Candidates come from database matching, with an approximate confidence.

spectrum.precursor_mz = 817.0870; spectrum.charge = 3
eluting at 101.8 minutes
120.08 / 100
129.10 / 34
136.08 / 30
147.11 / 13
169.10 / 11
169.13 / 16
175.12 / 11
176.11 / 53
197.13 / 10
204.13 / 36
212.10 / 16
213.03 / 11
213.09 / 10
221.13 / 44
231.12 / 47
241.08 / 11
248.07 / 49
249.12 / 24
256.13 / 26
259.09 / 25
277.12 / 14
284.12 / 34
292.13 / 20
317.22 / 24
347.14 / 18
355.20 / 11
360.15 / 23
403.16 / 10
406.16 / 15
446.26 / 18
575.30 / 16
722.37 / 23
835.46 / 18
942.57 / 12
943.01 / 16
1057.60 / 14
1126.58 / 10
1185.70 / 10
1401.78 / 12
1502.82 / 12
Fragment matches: y1 175.12, y9 942.57, y10 1057.60, y11 1185.70, y13 1401.78, y14 1502.82, y18++ 943.01, b2 248.07, b3 347.14, PAD internal 284.12, imm F 120.08
Top hit: SC(+57.02)VFAPADVTSEKDVQAALTLAR
Confidence: 90%
Modified residues: carbamidomethylation on C2
Chemical formula: C105H173N29O36S
Theoretical neutral mass: 2448.2319 Da
Mass error: +3.0 ppm
Intensity explained: 32%
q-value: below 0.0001
Species: Felis catus
Measured neutral mass: 2448.239 Da
Likely co-fragmented peptide: FTEEYQLFEELGK (2+), giving y1 147.11, y2 204.13, b2 249.12, y3 317.22, y4 446.26, y5 575.30, y6 722.37, y7 835.46, y9 1126.58

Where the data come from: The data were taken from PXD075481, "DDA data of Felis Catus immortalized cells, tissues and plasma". The sample analysed here came from Felis catus. Experimental condition: material: brain tissue; health: healthy. The protease used was trypsin. These are HCD spectra acquired on Q Exactive HF.